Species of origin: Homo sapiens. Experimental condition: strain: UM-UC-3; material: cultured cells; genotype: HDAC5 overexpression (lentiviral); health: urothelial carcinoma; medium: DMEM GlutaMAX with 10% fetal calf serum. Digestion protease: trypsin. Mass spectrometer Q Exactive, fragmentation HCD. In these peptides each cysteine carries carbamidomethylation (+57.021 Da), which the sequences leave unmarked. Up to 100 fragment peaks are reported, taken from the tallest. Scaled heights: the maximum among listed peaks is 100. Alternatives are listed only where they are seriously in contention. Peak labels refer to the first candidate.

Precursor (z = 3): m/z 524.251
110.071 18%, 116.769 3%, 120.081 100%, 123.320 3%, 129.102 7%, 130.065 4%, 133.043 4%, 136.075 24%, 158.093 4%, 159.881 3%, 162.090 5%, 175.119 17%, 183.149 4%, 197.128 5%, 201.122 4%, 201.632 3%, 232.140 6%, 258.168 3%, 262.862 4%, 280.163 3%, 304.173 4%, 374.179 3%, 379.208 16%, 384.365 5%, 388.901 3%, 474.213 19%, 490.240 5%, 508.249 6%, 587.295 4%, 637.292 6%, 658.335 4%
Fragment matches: 120.081 is F immonium, 474.213 is b3, 110.071 is H immonium, 175.119 is y1, 379.208 is y3, 637.292 is y5, 232.140 is y2, 508.249 is y4, 490.240 is y4-H2O, 162.090 is a1, 658.335 is b5, 587.295 is b4, 158.093 is y1-NH3
Top hit: (ac)-FFHLAFEEEFGR, highly likely
PTMs: acetylation on the N-terminus | Chemical formula: C76H99N17O20 | Calculated mass: 1569.7252 Da | Share of listed intensity explained: 70% | Bonds covered: 8 of 11 | From protein: Eukaryotic translation initiation factor 3 subunit I (EIF3I, Q13347) | Position in protein: 269-280 | Order not shown by the fragments: F1-H3, F6-E7